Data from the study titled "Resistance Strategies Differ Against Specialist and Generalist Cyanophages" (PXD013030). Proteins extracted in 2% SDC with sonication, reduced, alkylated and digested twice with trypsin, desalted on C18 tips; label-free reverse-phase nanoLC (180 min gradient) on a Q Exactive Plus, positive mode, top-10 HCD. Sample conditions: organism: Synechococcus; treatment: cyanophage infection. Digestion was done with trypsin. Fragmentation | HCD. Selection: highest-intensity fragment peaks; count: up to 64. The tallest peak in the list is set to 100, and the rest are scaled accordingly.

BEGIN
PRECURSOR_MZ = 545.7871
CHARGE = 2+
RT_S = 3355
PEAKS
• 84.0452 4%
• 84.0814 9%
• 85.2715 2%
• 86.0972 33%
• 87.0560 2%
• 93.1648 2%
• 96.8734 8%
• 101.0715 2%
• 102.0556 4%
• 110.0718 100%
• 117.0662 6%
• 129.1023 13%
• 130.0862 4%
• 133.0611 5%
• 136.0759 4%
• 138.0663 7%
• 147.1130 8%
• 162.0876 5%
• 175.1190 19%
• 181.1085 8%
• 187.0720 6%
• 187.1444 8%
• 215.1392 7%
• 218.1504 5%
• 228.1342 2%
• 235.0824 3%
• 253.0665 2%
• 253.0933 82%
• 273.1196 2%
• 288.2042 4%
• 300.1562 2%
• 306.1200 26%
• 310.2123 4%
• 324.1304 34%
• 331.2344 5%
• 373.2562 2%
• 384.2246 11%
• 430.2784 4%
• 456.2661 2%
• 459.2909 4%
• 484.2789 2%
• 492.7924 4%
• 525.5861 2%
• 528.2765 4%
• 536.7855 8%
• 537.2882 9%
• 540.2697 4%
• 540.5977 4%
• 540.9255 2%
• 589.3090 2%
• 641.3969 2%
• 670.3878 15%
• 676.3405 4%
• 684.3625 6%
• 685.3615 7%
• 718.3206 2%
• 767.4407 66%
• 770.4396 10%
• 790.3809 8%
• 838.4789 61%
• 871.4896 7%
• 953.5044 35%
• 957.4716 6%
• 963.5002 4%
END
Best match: HDAPPAEVVR
Confidence: 0.99
Mods: none; Formula: C47H75N15O15; Monoisotopic mass: 1089.5567 Da; Explained intensity: 67%; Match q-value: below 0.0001; Residues whose order the peaks leave open: P5-E7
Ions assigned: 84.05 is imm(E-H2O), 102.06 is imm(E), 110.07 is imm(H), 175.12 is y1, 187.07 is internal DA, 235.08 is b2-H2O, 253.09 is b2, 300.16 is internal AEV, 306.12 is b3-H2O, 324.13 is b3, 373.26 is y3, 384.22 is y7^2, 536.79 is parent-H2O^2, 537.29 is parent-H2O^2+i, 670.39 is y6, 718.32 is b7, 767.44 is y7, 838.48 is y8, 953.50 is y9